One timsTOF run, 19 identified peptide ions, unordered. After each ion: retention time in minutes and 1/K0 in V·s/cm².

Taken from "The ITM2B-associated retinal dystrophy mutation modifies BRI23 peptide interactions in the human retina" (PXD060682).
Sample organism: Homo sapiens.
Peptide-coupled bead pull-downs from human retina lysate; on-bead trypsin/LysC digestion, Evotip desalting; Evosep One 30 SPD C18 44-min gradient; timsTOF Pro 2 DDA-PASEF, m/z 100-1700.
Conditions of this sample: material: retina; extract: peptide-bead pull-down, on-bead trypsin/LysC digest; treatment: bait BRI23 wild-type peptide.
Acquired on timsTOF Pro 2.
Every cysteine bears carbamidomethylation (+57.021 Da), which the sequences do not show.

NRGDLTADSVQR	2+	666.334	8.7	0.948
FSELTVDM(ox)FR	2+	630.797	35.6	0.944
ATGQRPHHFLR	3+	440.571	6.0	0.800
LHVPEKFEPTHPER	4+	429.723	14.5	0.786
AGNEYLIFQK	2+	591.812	28.5	0.909
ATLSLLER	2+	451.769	25.9	0.803
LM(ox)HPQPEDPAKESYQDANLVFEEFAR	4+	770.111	37.8	0.899
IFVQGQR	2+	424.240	14.2	0.775
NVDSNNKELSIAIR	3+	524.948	20.6	0.817
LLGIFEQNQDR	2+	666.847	31.4	0.970
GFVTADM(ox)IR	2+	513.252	26.7	0.854
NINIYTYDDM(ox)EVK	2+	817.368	31.0	1.066
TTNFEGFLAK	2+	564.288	30.3	0.885
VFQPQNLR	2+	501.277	17.2	0.860
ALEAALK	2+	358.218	11.5	0.767
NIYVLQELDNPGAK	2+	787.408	34.2	1.056
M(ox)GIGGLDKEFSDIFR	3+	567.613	40.4	0.832
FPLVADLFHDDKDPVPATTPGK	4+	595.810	37.4	0.905
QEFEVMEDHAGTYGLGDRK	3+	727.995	23.3	0.972